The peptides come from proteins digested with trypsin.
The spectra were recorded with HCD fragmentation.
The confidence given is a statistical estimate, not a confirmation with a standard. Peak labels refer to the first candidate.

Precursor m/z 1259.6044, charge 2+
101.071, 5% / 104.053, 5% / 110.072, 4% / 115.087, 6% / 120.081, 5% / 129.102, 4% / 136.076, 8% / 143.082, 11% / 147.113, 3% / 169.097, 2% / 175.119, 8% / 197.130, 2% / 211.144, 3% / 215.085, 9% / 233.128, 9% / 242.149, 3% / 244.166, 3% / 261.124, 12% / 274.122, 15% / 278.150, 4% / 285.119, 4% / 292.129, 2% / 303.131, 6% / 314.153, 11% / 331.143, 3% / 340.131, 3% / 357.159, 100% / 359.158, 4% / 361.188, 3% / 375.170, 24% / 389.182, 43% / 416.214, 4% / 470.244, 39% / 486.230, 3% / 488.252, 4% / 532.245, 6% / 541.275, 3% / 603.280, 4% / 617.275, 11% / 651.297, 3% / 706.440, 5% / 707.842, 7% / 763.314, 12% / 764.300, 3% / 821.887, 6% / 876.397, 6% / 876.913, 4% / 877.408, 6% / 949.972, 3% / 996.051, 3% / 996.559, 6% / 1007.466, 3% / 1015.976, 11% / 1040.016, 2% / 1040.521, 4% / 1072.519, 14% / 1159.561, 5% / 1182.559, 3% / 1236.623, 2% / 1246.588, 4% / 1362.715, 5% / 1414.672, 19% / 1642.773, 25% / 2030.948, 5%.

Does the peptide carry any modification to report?
Yes, modified as follows: carbamylation on the N-terminus and carbamidomethylation on C17.

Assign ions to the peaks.
y1 +R = 175.119 | y5 = 532.245 | y6 +A = 603.280 | y7 +C(cam) = 763.314 | y8 +I = 876.397 | y10 +PV = 1072.519 | y11 +S = 1159.561 | y12 +S = 1246.588 | y14 +PA = 1414.672 | y14 2+ = 707.842 | y16 2+ +PM = 821.887 | y19 +PYQ = 2030.948 | y19 2+ = 1015.976 | b1 +(carb)-V = 143.082 | b2 +M = 274.122 | b3 +T = 375.170 | b4 +I = 488.252 | y17-H2O 2+ = 876.913 | y17-NH3 2+ = 877.408 | y19-NH3 2+ = 1007.466 | b3-H2O = 357.159 | b4-H2O = 470.244 | a1 = 115.087 | PA internal = 169.097 | PV internal = 197.130 | IP internal = 211.144 | PY-CO internal = 233.128 | PY internal = 261.124 | YQ internal = 292.129 | PYQ internal = 389.182 | PYQPM internal = 617.275 | immonium Q = 101.071 | immonium M = 104.053 | immonium Y = 136.076

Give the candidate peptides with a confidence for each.
(carb)-VMTIPYQPMPASSPVIC(cam)AGGQDR, probability 0.99

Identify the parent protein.
Poly(rC)-binding protein 1 (PCBP1, Q15365), residues 178 to 200.